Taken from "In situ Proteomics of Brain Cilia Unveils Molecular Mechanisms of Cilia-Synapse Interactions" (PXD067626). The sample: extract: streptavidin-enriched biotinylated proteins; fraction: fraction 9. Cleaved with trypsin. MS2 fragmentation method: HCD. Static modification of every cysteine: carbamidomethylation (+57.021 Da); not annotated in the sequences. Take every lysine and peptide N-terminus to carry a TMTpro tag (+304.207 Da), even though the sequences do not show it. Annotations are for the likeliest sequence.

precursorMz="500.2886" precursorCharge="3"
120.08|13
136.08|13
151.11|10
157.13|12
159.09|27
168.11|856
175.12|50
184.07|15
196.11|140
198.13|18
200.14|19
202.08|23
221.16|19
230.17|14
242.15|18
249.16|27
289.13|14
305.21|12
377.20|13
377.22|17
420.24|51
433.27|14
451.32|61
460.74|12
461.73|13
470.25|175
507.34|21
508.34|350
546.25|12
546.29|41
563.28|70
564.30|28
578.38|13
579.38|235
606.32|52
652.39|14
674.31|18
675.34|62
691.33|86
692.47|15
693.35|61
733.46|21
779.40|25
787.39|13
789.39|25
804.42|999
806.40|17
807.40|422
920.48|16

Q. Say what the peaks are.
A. 451.32 is y1 +K; 508.34 is y2 +G; 579.38 is y3 +A; 692.47 is y4 +L; 420.24 is b1 +D; 606.32 is b2 +W; 693.35 is b3 +S; 807.40 is b4 +N; 920.48 is b5 +L; 675.34 is b3-18; 789.39 is b4-18; 779.40 is a4; 242.15 is int. LAG; 159.09 is imm W; 305.21 is cleaved tag

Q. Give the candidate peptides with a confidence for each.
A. DWSNLAGK
Reliability: very high, 99%

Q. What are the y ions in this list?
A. y1, y2, y3 and y4.

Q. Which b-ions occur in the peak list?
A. b1, b2, b3, b4 and b5.

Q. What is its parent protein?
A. Podocalyxin-like protein 2 (Podxl2, Q8CAE9), residues 381 to 388.

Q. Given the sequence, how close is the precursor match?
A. The calculated m/z equals 500.2885; accordingly, the error equals +0.2 ppm.